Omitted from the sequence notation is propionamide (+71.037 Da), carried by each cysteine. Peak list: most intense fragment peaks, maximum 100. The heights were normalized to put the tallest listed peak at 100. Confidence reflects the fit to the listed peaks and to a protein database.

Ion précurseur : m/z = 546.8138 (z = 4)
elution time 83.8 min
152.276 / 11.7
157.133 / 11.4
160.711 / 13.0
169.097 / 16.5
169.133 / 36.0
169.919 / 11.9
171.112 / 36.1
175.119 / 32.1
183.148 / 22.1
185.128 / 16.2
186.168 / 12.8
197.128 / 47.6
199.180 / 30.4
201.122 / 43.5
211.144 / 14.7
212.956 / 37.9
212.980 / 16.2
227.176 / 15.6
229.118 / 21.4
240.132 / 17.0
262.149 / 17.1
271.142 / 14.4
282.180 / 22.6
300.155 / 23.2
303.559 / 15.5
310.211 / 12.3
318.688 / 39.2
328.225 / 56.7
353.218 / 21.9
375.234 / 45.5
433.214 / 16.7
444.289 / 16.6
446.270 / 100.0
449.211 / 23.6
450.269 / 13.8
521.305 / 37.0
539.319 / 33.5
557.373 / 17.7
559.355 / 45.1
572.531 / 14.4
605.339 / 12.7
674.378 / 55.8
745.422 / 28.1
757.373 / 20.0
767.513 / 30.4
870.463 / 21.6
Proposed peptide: VAFGKPLVEQGTVLADIALSR [90%]
Modifications: none
Formula: C99H166N26O29
Mass error: -2.4 ppm
Explained intensity: 36%
Bonds covered: 8 of 20
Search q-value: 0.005
Species: Bos taurus
Precursor neutral mass: 2183.226 Da
Annotated peaks: b2 at 171.112; y1 at 175.119; y2 at 262.149; internal LAD at 300.155; internal PLV at 310.211; y3 at 375.234; y4 at 446.270; y10-NH3++ at 521.305; y5 at 559.355; b12-H2O++ at 605.339; y6 at 674.378; y7 at 745.422

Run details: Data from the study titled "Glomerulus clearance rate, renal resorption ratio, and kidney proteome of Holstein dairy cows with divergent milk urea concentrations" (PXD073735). Source species: Bos taurus. Sample details: strain: German Holstein; material: kidney cortex and medulla; medium: total mixed ration, 15% crude protein. For digestion, trypsin was used. The spectra were recorded on Q Exactive HF.